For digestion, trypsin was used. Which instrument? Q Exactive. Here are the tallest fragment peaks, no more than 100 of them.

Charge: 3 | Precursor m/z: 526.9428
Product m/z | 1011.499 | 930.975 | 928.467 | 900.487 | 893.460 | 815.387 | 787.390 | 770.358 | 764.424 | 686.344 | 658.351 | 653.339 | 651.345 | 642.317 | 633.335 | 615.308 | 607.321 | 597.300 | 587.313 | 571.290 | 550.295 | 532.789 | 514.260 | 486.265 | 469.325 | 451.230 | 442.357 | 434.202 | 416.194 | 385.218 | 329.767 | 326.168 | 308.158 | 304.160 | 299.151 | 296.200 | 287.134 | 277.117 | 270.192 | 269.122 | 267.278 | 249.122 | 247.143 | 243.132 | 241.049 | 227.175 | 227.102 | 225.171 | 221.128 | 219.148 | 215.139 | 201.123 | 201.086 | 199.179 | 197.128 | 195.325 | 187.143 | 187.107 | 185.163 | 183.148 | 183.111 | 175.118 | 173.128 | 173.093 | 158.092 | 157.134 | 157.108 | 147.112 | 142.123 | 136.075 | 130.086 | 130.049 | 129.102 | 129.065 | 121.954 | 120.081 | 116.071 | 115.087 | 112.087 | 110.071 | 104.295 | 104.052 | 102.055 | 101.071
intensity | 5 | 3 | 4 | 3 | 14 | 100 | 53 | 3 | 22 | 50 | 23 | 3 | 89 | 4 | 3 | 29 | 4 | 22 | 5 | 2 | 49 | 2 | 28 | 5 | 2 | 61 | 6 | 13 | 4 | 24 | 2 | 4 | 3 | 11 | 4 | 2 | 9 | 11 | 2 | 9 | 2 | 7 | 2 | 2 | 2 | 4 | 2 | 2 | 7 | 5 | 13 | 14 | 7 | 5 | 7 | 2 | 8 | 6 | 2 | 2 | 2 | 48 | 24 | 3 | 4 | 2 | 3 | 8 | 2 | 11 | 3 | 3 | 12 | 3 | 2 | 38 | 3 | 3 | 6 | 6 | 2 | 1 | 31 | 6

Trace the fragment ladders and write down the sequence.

For the precursor at m/z 526.9428 in charge state 3+, the neutral mass is 1577.807 Da.

y ladder, starting at 19.018 for water plus a proton, read from the C-terminus:
y1 175.118: +156.100 = R
y2 304.160: +129.042 = E
y3 451.230: +147.070 = F
y4 550.295: +99.065 = V
y5 651.345: +101.050 = T
y6 764.424: +113.079 = L/I
y7 893.460: +129.036 = E
Step from the last y ion to MH+: 685.35 = an unread stretch

Start at 1.007 (a proton) and follow the b series from the N-terminus:
b2 270.192: +269.185 = a mass that would fit L/I + R
b3 385.218: +115.026 = D
b4 514.260: +129.042 = E
b5 615.308: +101.048 = T
b6 686.344: +71.036 = A
b7 815.387: +129.043 = E
b8 928.467: +113.080 = L/I

These steps get as far as [gap 269.185]DETAELTVFER, leaving the gaps open. Mass does not tell L from I, so L stands for either.

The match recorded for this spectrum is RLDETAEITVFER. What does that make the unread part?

Gap 269.185 -> RL (269.185)
Total: 1577.805 Da calculated, 1577.807 Da from the precursor.

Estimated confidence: almost certain
Labelled peaks: 102.055 (imm(E)), 112.087 (imm(R-NH3)), 120.081 (imm(F)), 157.108 (y1-H2O), 158.092 (y1-NH3), 173.093 (TA internal), 173.128 (TV-CO internal), 175.118 (y1), 183.111 (TV-H2O internal), 187.143 (IT-CO internal), 197.128 (IT-H2O internal), 201.086 (AE internal), 201.123 (TV internal), 215.139 (IT internal), 219.148 (VF-CO internal), 243.132 (EI internal), 247.143 (VF internal), 249.122 (b4-NH3 2+), 270.192 (b2), 277.117 (FE internal), 287.134 (y2-NH3), 299.151 (b5-H2O 2+), 304.160 (y2), 308.158 (b5 2+), 385.218 (b3), 434.202 (y3-NH3), 451.230 (y3), 486.265 (a4), 514.260 (b4), 550.295 (y4), 587.313 (a5), 597.300 (b5-H2O), 615.308 (b5), 633.335 (y5-H2O), 651.345 (y5), 658.351 (a6), 686.344 (b6), 764.424 (y6), 787.390 (a7), 815.387 (b7), 893.460 (y7), 928.467 (b8), 1011.499 (b9-H2O)